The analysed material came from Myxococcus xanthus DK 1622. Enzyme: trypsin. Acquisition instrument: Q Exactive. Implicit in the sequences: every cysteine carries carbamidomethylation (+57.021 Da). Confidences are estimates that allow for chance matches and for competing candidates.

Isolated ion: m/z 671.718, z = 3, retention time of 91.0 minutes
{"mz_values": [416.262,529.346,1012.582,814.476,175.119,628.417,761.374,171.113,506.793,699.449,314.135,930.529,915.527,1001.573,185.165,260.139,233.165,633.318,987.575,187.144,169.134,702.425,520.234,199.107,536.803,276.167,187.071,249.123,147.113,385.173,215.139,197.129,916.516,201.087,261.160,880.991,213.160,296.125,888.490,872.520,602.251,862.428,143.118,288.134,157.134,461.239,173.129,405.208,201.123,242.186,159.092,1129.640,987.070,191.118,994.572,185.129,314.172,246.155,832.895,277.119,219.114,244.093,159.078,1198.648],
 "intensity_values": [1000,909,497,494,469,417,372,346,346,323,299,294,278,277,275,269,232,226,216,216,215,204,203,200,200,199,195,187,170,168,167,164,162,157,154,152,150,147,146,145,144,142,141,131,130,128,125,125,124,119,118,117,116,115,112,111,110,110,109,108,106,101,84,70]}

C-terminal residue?
Arginine [R].

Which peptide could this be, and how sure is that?
LKAEIFLGEPTDAVLGLAR (confidence 0.99)

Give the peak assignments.
y1 = 175.12; y2 = 246.16; y4 = 416.26; y5 = 529.35; y6 = 628.42; y7 = 699.45; y8 = 814.48; y9 = 915.53; y10 = 1012.58; y10 2+ = 506.79; y12 = 1198.65; b2 = 242.19; b6 = 702.43; b8 = 872.52; b9 = 1001.57; y10-H2O = 994.57; internal LG-CO = 143.12; internal LA-CO = 157.13; internal GE-CO = 159.08; internal LG = 171.11; internal LA = 185.13; internal VL-CO = 185.17; internal GE = 187.07; internal PT = 199.11; internal AE = 201.09; internal VL = 213.16; internal IF-CO = 233.17; internal IF = 261.16; internal PTD-H2O = 296.13; internal PTD = 314.14; internal AEI = 314.17; internal GEPT = 385.17; internal AEIF = 461.24

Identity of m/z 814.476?
You are looking at y8 at m/z 814.476, which corresponds to the last 8 residues (DAVLGLAR), charge 1+.